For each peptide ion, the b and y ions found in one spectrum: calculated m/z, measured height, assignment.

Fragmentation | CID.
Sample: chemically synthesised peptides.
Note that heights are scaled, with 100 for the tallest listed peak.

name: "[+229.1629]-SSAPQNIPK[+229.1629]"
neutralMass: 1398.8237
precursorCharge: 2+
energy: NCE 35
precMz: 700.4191
mz: [317.202,376.276,404.234,463.287,473.328,475.271,498.806,542.322,572.324,586.413,814.426,828.514,925.567,927.510,996.604,1024.562,1083.636]
rel_int: [5,15,16,2,100,34,1,1,3,8,27,2,47,58,6,1,5]
ann: ["b1","y1","b2","y6^2+","y2","b3","y7^2+","y8^2+","b4","y3","b6","y5","y6","b7","y7","b8","y8"]

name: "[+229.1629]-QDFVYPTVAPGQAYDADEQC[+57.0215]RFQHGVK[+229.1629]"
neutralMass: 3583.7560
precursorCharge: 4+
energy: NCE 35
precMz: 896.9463
mz: [335.216,376.276,473.256,506.600,532.366,568.621,620.324,630.845,669.424,684.997,694.875,719.393,727.683,746.690,759.396,779.041,797.483,816.909,835.743,852.428,882.456,901.776,909.941,956.131,989.154,991.473,1026.992,1037.480,1038.177,1070.503,1080.556,1091.021,1100.653,1119.532,1168.058,1179.625,1203.577,1250.662,1253.111,1303.635,1321.113,1352.161]
rel_int: [2,2,3,2,10,2,3,2,1,2,5,15,1,2,8,63,5,5,6,12,39,2,4,6,2,10,9,4,3,2,4,5,1,7,100,8,21,22,2,2,1,3]
ann: ["y4^2+","y1","b2","y10^3+","y3","y12^3+","b3","y8^2+","y4","y15^3+","y9^2+","b4","y16^3+","y17^3+","y10^2+","y18^3+","y5","y11^2+","y20^3+","y12^2+","b5","y22^3+","y13^2+","y23^3+","y24^3+","y14^2+","y15^2+","b25^3+","y25^3+","b26^3+","b7","y16^2+","y7","y17^2+","y18^2+","b8","y19^2+","b9","y20^2+","y21^2+","b21^2+","y22^2+"]

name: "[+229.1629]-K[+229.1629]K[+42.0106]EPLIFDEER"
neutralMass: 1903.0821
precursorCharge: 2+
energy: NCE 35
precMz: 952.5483
mz: [304.162,433.204,548.231,587.428,605.402,678.936,695.299,736.450,757.534,800.971,808.384,865.492,886.576,921.468,983.629,1018.520,1096.713,1147.563,1209.797,1317.668,1356.865,1471.892,1600.935,1729.978]
rel_int: [14,52,21,30,26,7,18,52,28,10,12,29,100,26,2,95,22,15,29,35,12,93,26,28]
ann: ["y2","y3","y4","b1","b6^2+","b7^2+","y5","b8^2+","b2","b9^2+","y6","b10^2+","b3","y7","b4","y8","b5","y9","b6","y10","b7","b8","b9","b10"]

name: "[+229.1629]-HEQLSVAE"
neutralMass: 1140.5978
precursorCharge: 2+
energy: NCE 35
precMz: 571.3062
mz: [219.098,318.166,367.229,369.211,405.198,412.727,462.261,496.272,497.780,518.282,624.330,737.414,824.446,923.515,994.552]
rel_int: [10,3,1,16,5,21,36,3,100,3,5,10,10,21,2]
ann: ["y2","y3","b1","b4^2+","y4","b5^2+","b6^2+","b2","b7^2+","y5","b3","b4","b5","b6","b7"]

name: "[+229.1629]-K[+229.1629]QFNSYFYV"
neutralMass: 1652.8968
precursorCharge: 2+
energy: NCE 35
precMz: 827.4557
mz: [281.150,488.803,532.319,587.428,591.281,613.850,678.313,687.385,715.487,768.916,792.356,862.555,976.598,1063.630,1226.693,1373.762]
rel_int: [1,8,26,5,4,61,1,100,4,54,2,3,4,3,6,4]
ann: ["y2","b4^2+","b5^2+","b1","y4","b6^2+","y5","b7^2+","b2","b8^2+","y6","b3","b4","b5","b6","b7"]

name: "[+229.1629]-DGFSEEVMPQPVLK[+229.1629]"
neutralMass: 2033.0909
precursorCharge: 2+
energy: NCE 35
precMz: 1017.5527
mz: [345.197,376.276,402.219,489.360,521.320,549.287,588.428,636.319,685.481,765.362,813.540,894.404,910.592,993.473,1041.633,1124.513,1140.701,1221.566,1269.744,1349.625,1398.786,1485.818,1545.746,1632.887,1658.830,1689.908]
rel_int: [4,16,2,17,5,7,1,5,56,17,3,42,100,66,32,90,15,3,10,28,4,6,9,1,12,6]
ann: ["b1","y1","b2","y2","y7^2+","b3","y3","b4","y4","b5","y5","b6","y6","b7","y7","b8","y8","b9","y9","b10","y10","y11","b12","y12","b13","y13"]

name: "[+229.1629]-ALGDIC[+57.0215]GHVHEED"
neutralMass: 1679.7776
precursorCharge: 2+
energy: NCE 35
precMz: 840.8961
mz: [301.207,414.291,471.313,527.271,529.189,576.805,586.340,628.257,645.335,699.424,709.856,765.316,774.377,822.338,859.455,916.476,982.368,1053.535,1095.452,1152.603,1210.479,1267.501,1380.585]
rel_int: [5,6,2,20,50,29,50,14,55,9,96,17,100,24,13,13,7,52,18,77,2,3,2]
ann: ["b1","b2","b3","b8^2+","y4","b9^2+","b4","y5","b10^2+","b5","b11^2+","y6","b12^2+","y7","b6","b7","y8","b8","y9","b9","y10","y11","y12"]

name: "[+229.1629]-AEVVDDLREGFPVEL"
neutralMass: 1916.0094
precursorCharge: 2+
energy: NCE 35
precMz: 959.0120
mz: [301.207,430.250,457.266,529.318,530.295,564.317,587.809,604.334,628.387,645.322,657.349,661.356,730.883,743.414,744.391,779.409,790.398,808.912,828.943,858.441,893.465,946.499,971.525,1059.583,1127.626,1174.610,1256.668,1289.637,1313.690,1388.706,1460.758,1487.774,1616.817]
rel_int: [4,19,3,20,3,2,2,2,28,2,5,2,11,46,12,8,1,2,30,80,60,3,2,100,2,44,3,18,2,8,5,6,3]
ann: ["b1","b2","y4","b3","y9^2+","b8^2+","y10^2+","y5","b4","y11^2+","b10^2+","y6","b11^2+","b5","y13^2+","b12^2+","y7","y14^2+","b13^2+","b6","b14^2+","y8","b7","y9","b8","y10","b9","y11","b10","y12","b11","y13","y14"]

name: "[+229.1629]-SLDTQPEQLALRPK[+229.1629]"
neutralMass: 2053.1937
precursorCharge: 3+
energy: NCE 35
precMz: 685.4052
mz: [317.202,371.760,376.276,407.279,430.286,463.821,473.328,527.850,545.313,592.372,629.430,640.898,646.361,704.927,742.514,755.451,774.419,791.444,812.965,813.551,839.970,869.507,871.472,926.635,1000.515,1054.693,1128.573,1183.736,1241.657,1280.789,1312.695]
rel_int: [7,2,6,2,7,2,46,43,72,2,6,66,10,4,7,100,54,21,10,22,1,14,3,7,17,5,4,1,2,16,2]
ann: ["b1","y4^2+","y1","y5^2+","b2","y6^2+","y2","y7^2+","b3","y8^2+","y3","y9^2+","b4","y10^2+","y4","y11^2+","b5","b12^2+","y12^2+","y5","b13^2+","y13^2+","b6","y6","b7","y7","b8","y8","b9","y9","b10"]

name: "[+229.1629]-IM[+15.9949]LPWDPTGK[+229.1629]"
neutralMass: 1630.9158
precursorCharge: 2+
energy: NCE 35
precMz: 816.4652
mz: [343.254,376.276,433.297,490.290,515.282,603.374,631.398,645.342,700.427,746.425,886.506,932.504,1001.533,1029.557,1142.641,1256.655,1289.676]
rel_int: [5,12,3,9,2,11,100,1,4,5,2,5,58,22,3,6,3]
ann: ["b1","y1","y2","b2","y7^2+","b3","y4","y9^2+","b4","y5","b5","y6","b6","y7","y8","b9","y9"]

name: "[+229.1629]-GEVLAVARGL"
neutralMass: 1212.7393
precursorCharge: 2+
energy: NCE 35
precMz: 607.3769
mz: [189.123,287.192,345.224,416.234,513.319,515.303,541.830,586.367,628.387,699.424,798.492,869.529,927.562]
rel_int: [2,6,4,46,68,38,37,19,36,100,78,25,7]
ann: ["y2","b1","y3","b2","b8^2+","b3","b9^2+","y6","b4","b5","b6","b7","y9"]

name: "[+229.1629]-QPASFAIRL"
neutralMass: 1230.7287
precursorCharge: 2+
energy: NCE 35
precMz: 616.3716
mz: [358.229,472.324,526.319,550.824,706.425,760.419,777.462,831.456,874.515,944.540]
rel_int: [52,2,4,23,4,8,2,19,100,10]
ann: ["b1","y4","b3","b8^2+","y6","b5","y7","b6","y8","b7"]